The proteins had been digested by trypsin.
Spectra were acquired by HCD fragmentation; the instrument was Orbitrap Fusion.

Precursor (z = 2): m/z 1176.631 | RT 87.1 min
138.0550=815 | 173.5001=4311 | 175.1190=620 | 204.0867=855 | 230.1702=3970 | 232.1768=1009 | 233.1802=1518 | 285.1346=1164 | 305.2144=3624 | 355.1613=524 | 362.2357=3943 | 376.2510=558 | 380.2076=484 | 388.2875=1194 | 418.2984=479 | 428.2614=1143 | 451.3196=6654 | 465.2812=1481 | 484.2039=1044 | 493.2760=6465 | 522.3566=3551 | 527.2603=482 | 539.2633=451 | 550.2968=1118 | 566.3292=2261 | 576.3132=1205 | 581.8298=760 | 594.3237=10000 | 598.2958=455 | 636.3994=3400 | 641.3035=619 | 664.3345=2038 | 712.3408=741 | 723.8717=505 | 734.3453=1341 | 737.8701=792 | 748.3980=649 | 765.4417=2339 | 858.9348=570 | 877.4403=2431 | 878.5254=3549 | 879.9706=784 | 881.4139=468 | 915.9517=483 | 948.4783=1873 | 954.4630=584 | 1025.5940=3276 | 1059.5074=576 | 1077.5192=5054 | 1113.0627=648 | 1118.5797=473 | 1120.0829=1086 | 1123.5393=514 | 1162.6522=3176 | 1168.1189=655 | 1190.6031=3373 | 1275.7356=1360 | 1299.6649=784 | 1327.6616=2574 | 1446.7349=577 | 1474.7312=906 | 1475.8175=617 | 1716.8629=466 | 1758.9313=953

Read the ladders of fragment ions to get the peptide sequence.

Neutral precursor mass: 2351.247 Da, from m/z 1176.631 at charge 2+.

The y ions, taken from the C-terminus, build up from water plus a proton (19.018):
y1 451.3196: +432.3018 = K(+304.21)
y2 522.3566: +71.0370 = A
y3 636.3994: +114.0428 = N
y4 765.4417: +129.0423 = E
y5 878.5254: +113.0837 = L/I
y6 1025.5940: +147.0686 = F
y7 1162.6522: +137.0582 = H
y8 1275.7356: +113.0834 = L/I
y10 1475.8175: +200.0819 = perhaps A + E (order unknown)
y 1758.9313: +283.1138 = perhaps P + W (order unknown)
The whole peptide (MH+) lies 593.32 above the last y ion, matching a gap (residues unknown)

Start at 1.007 (a proton) and follow the b series from the N-terminus:
b1 362.2357: +361.2284 = G with the terminal +304.21
b2 493.2760: +131.0403 = M
b3 594.3237: +101.0477 = T
b5 748.3980: +154.0743 = perhaps G + P (order unknown)
b6 877.4403: +129.0423 = E
b7 948.4783: +71.0380 = A
b8 1077.5192: +129.0409 = E
b9 1190.6031: +113.0839 = L/I
b10 1327.6616: +137.0585 = H
b11 1474.7312: +147.0696 = F
b13 1716.8629: +242.1317 = perhaps E + L/I (order unknown)
Mass difference, last b ion to MH+ minus H2O: 617.38 = a gap (residues unknown)

Result: (+304.21)-GMT{154.0743}EAELHFLENAK(+304.21), incomplete where a mass is shown. L = Leu or Ile.

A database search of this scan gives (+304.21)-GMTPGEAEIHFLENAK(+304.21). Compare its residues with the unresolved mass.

154.0743: PG, 154.074 by calculation
Whole peptide: calculated 2351.244 Da, measured 2351.247.

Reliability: 0.99
Annotation:
internal HF 285.1346
whole tag 305.2144
internal PGEA 355.1613
b1 362.2357
y1 451.3196
a2 465.2812
internal PGEAE 484.2039
b2 493.2760
y2 522.3566
internal EIHF 527.2603
a3 566.3292
b3-18 576.3132
b3 594.3237
y3 636.3994
b10^2 664.3345
b11^2 737.8701
b5 748.3980
y4 765.4417
b13^2 858.9348
b6 877.4403
y5 878.5254
y13^2 879.9706
b14^2 915.9517
b7 948.4783
y6 1025.5940
b8-18 1059.5074
b8 1077.5192
y7 1162.6522
precursor-17^2 1168.1189
b9 1190.6031
y8 1275.7356
a10 1299.6649
b10 1327.6616
a11 1446.7349
b11 1474.7312
y10 1475.8175
b13 1716.8629
y13 1758.9313